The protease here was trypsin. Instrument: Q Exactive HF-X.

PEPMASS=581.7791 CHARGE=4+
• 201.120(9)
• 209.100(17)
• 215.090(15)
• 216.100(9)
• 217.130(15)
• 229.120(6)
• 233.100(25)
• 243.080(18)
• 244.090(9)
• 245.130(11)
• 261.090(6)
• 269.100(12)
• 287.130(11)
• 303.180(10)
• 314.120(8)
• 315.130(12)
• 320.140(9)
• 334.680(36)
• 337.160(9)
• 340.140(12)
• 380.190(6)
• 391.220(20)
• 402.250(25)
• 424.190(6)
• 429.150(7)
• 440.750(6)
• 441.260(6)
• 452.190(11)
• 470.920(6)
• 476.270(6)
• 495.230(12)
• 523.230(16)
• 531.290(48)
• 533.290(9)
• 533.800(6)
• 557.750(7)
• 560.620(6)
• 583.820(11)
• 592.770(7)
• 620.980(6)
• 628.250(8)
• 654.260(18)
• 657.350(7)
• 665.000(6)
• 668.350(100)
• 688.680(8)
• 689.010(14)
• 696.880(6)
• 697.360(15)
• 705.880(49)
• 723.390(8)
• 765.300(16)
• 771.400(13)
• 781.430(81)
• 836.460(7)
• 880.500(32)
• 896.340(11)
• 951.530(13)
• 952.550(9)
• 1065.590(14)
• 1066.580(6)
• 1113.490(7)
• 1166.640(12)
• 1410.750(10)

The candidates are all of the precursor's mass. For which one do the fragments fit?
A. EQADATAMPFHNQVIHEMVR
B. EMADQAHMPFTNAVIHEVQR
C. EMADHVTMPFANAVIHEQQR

B, that is, EMADQAHMPFTNAVIHEVQR.

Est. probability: 99%
Marked peaks: 216.100: TN internal; 229.120: EV internal; 233.100: a2; 243.080: b2-H2O; 245.130: PF internal; 261.090: b2; 303.180: y2; 314.120: b3-H2O; 315.130: ADQ internal; 334.680: y5(2+); 337.160: QAH internal; 391.220: y6(2+); 402.250: y3; 429.150: b4-H2O; 440.750: y7(2+); 452.190: DQAH internal; 470.920: y12(3+); 476.270: y8(2+); 531.290: y4; 533.290: y9(2+); 583.820: y10(2+); 628.250: b6-H2O; 657.350: y11(2+); 665.000: y17(3+); 668.350: y5; 688.680: y18(3+); 689.010: y18(3+) 13C; 696.880: y12-H2O(2+); 697.360: y12-NH3(2+); 705.880: y12(2+); 765.300: b7-H2O; 771.400: y13(2+); 781.430: y6; 880.500: y7; 896.340: b8-H2O; 951.530: y8; 1065.590: y9; 1166.640: y10; 1410.750: y12